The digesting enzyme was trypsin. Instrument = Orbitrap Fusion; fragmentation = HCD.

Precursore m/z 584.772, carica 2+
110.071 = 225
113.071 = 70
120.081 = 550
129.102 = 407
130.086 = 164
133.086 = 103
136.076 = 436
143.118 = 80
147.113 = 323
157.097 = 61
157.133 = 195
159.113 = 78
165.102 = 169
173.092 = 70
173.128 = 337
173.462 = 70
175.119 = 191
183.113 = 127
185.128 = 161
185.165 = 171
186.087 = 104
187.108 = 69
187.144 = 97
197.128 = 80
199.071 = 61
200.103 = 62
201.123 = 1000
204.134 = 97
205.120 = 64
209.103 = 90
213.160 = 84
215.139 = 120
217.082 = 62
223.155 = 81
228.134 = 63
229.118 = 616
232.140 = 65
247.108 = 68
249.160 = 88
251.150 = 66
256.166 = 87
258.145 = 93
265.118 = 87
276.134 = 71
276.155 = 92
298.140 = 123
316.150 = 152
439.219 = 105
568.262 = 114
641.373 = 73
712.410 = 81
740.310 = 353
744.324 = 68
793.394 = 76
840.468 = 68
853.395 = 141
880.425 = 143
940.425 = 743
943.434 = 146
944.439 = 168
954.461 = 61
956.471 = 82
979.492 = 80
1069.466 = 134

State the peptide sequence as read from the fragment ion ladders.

The precursor is at m/z 584.772, its charge is 2+, and its neutral mass is 1167.529 Da.

y-ion series, C-terminus onward, starting at 19.018 (water plus a proton):
y1 147.113: +128.095 = K
y2 276.155: +129.042 = E
y3 439.219: +163.064 = Y
y4 568.262: +129.043 = E
y6 740.310: +172.048 = a gap that fits D + G (order open)
y7 853.395: +113.085 = L/I
y8 940.425: +87.030 = S
y9 1069.466: +129.041 = E
MH+ exceeds the last y ion by 99.07, corresponding to V

From a start of one proton (1.007), the b ions read from the N-terminal end:
b2 229.118: +228.111 = a gap that fits D + L/I, or E + V, or M + P (order open)
b3 316.150: +87.032 = S

These singly charged ions give only part of the sequence: VESL{172.048}EYEK. L is written for L/I.

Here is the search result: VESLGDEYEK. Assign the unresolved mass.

GD weighs 172.048, for the gap of 172.048.
Whole peptide: calculated 1167.530 Da, measured 1167.529.

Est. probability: 0.99
Identified fragments: 129.102 (y1-H2O+); 130.086 (y1-NH3+); 136.076 (imm. Y); 147.113 (y1+); 199.071 (internal ES-H2O); 201.123 (a2+); 217.082 (internal ES); 229.118 (b2+); 258.145 (y2-H2O+); 276.155 (y2+); 298.140 (b3-H2O+); 316.150 (b3+); 439.219 (y3+); 568.262 (y4+); 740.310 (y6+); 853.395 (y7+); 940.425 (y8+); 1069.466 (y9+)